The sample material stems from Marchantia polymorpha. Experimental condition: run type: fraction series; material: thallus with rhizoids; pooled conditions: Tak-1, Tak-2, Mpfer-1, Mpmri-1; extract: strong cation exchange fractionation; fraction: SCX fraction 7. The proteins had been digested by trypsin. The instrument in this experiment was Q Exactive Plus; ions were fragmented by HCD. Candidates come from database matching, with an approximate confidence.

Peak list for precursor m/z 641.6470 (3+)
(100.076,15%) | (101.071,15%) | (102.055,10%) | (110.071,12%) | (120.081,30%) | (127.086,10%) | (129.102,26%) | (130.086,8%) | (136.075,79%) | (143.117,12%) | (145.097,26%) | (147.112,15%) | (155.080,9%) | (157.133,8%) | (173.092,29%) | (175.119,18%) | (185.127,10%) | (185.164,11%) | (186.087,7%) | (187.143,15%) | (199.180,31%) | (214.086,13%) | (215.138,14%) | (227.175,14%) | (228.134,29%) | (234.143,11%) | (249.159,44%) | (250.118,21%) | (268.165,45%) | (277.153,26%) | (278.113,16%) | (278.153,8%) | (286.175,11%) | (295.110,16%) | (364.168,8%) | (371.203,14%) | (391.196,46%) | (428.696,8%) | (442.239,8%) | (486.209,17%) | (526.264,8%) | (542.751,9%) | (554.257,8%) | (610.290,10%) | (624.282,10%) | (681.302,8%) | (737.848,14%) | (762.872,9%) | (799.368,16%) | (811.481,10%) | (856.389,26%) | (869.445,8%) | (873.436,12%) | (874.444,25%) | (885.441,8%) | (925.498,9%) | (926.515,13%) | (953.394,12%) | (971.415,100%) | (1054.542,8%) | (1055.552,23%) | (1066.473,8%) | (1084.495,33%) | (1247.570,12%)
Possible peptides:
1) ATLYLNYLN[Deamidated]GGGNEAHSK (high, 99%)
Modified residues: deamidation on N9
Formula: C84H127N23O29
Precursor error: +1.1 ppm
Share of listed intensity explained: 68%
Bonds covered: 13 of 17
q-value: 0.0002
Stretches of unproven order: A1-T2, G11-E14
Interpreted peaks:
102.055 immonium E
110.071 immonium H
129.102 y1-H2O
130.086 y1-NH3
136.075 immonium Y
145.097 a2
147.112 y1
155.080 b2-H2O
173.092 b2
187.143 int. TL-CO
215.138 int. TL
228.134 int. LN
234.143 y2
249.159 int. LY-CO
250.118 int. NY-CO
268.165 b3-H2O
277.153 int. LY
278.113 int. NY
286.175 b3
371.203 y3
391.196 int. YLN
428.696 y9(2+)
442.239 y4
486.209 y10(2+)
542.751 y11(2+)
554.257 y5-NH3
624.282 y12(2+)
681.302 y13(2+)
737.848 y14(2+)
799.368 y8
856.389 y9
953.394 y10-H2O
971.415 y10
1066.473 y11-H2O
1084.495 y11
1247.570 y12